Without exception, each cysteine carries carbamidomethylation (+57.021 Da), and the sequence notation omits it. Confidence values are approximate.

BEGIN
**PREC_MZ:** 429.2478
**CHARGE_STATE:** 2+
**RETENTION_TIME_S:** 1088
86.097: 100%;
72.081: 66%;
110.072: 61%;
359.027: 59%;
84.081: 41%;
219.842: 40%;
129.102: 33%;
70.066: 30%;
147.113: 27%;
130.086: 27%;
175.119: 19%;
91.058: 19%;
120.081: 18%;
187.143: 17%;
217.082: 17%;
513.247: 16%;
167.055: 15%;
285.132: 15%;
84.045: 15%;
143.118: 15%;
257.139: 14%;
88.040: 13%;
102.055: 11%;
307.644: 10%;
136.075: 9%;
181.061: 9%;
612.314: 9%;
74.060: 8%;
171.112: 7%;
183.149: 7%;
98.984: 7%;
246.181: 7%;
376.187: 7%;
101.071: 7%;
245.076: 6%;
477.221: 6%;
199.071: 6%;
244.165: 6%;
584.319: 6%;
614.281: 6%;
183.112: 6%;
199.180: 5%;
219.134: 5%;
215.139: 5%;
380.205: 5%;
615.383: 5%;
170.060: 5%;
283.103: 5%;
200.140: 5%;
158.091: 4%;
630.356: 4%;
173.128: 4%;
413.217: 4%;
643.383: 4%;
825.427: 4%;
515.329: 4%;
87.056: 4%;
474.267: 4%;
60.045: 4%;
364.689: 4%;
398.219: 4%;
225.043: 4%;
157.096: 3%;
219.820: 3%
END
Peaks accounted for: 147.113 (y1 +K); 246.181 (y2 +V); 285.132 (b2 +HF); 398.219 (b3 +I); 513.247 (b4 +D); 612.314 (b5 +V); 129.102 (y1-H2O); 130.086 (y1-NH3); 380.205 (b3-H2O); 257.139 (a2); 584.319 (a5); 376.187 (internal FID); 72.081 (immonium V); 84.081 (immonium K-NH3); 86.097 (immonium L/I); 88.040 (immonium D); 110.072 (immonium H); 120.081 (immonium F)
Potential peptides:
  HFIDVVK [98%]
Modified residues: none
Calculated monoisotopic mass: 856.4807 Da
Error: +0.4 ppm
Bonds covered: 5 of 6
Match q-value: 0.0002
Organism: Plasmodium falciparum

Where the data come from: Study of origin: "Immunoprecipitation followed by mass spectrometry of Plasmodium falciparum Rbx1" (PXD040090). Taxon: Plasmodium falciparum 3D7. Sample conditions: genotype: episomal PfRbx1-myc expression; treatment: Myc-Trap immunoprecipitation; extract: anti-Myc immunoprecipitate eluate. The peptides come from proteins digested with trypsin. Setup: Q Exactive HF, HCD.